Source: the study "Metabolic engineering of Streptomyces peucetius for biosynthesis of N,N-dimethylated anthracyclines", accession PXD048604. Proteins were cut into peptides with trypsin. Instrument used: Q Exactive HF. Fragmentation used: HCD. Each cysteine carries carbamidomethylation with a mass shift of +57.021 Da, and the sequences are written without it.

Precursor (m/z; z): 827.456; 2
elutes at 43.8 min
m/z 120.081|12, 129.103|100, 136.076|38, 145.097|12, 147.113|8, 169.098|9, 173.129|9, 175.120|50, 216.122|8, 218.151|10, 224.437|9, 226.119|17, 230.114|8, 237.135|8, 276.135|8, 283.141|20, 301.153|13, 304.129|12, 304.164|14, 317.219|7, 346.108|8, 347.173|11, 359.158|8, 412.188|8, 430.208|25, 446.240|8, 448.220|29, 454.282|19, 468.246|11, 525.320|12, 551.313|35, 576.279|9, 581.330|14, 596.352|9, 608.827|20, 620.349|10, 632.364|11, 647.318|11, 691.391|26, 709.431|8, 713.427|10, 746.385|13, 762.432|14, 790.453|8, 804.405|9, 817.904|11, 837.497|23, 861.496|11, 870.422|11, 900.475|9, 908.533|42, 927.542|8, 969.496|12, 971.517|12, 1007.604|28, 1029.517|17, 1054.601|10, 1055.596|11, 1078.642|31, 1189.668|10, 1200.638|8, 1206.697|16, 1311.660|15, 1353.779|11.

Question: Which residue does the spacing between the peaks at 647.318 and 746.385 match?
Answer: With a residue mass of 99.068, valine (V) matches the gap of 99.067.

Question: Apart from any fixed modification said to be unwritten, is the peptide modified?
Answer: No reportable modification.

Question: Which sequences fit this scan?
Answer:
#1 GDKFQAVAGALAAHVAK, probability 90%

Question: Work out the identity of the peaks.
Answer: 120.081 (imm F) | 129.103 (y(1)-H2O) | 147.113 (y(1)) | 218.151 (y(2)) | 283.141 (b(3)-H2O) | 301.153 (b(3)) | 317.219 (y(3)) | 347.173 (int(FQA)) | 430.208 (b(4)-H2O) | 448.220 (b(4)) | 454.282 (y(4)) | 525.320 (y(5)) | 576.279 (b(5)) | 596.352 (y(6)) | 647.318 (b(6)) | 709.431 (y(7)) | 746.385 (b(7)) | 837.497 (y(9)) | 908.533 (y(10)) | 1007.604 (y(11)) | 1078.642 (y(12)) | 1189.668 (y(13)-NH3) | 1200.638 (b(13)) | 1206.697 (y(13)) | 1353.779 (y(14))
Likely interfering peptide: TAGEIKLVQVKDGAVVGVHMVGDR, charge 3, m/z 826.79; its peaks: 175.120 (y(1)) | 230.114 (b(3)) | 359.158 (b(4)) | 446.240 (y(4)) | 969.496 (y(9)) | 1311.660 (y(13))